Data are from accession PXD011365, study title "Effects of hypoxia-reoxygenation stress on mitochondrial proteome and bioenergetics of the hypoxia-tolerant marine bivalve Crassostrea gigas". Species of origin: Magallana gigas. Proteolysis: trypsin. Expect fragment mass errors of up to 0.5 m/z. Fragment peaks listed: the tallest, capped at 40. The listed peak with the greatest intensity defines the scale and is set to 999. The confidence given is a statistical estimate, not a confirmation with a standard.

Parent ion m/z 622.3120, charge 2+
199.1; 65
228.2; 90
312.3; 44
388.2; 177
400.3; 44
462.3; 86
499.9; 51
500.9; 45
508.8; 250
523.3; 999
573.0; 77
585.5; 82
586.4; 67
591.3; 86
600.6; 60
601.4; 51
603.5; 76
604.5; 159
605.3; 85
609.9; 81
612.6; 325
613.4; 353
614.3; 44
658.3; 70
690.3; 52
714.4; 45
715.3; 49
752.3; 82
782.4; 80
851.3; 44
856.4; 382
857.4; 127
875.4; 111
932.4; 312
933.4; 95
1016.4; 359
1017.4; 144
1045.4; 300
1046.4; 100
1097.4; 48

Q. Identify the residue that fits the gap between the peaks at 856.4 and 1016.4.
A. Here the gap is 160.0, a match for cysteine (C) with carbamidomethylation with its residue mass of 160.0.

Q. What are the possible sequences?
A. {"VQC(cam)PTPVSPMK": "very high"}

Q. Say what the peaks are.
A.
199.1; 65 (unknown)
228.2; 90 (b2)
312.3; 44 (unknown)
388.2; 177 (b3)
400.3; 44 (unknown)
462.3; 86 (y4)
499.9; 51 (y9-H2O++)
500.9; 45 (unknown)
508.8; 250 (y9++)
523.3; 999 (unknown)
573.0; 77 (y10++)
585.5; 82 (unknown)
586.4; 67 (unknown)
591.3; 86 (unknown)
600.6; 60 (unknown)
601.4; 51 (unknown)
603.5; 76 (unknown)
604.5; 159 (unknown)
605.3; 85 (unknown)
609.9; 81 (unknown)
612.6; 325 (unknown)
613.4; 353 (p-H2O++)
614.3; 44 (unknown)
658.3; 70 (y6)
690.3; 52 (unknown)
714.4; 45 (unknown)
715.3; 49 (unknown)
752.3; 82 (unknown)
782.4; 80 (b7)
851.3; 44 (unknown)
856.4; 382 (y8)
857.4; 127 (y8 M+1)
875.4; 111 (unknown)
932.4; 312 (unknown)
933.4; 95 (unknown)
1016.4; 359 (y9)
1017.4; 144 (y9 M+1)
1045.4; 300 (unknown)
1046.4; 100 (unknown)
1097.4; 48 (b10)

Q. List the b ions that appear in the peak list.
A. b2, b3, b7 and b10.

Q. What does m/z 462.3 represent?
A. The m/z 462.3 peak is y4, meaning the last 4 residues (SPMK), charge 1+.

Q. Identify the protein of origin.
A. Sushi, von Willebrand factor type A, EGF and pentraxin domain-containing protein 1 (A0A8W8JQB4), residues 912 to 922 (other genes whose proteins hold it: 2).

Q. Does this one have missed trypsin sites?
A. None present.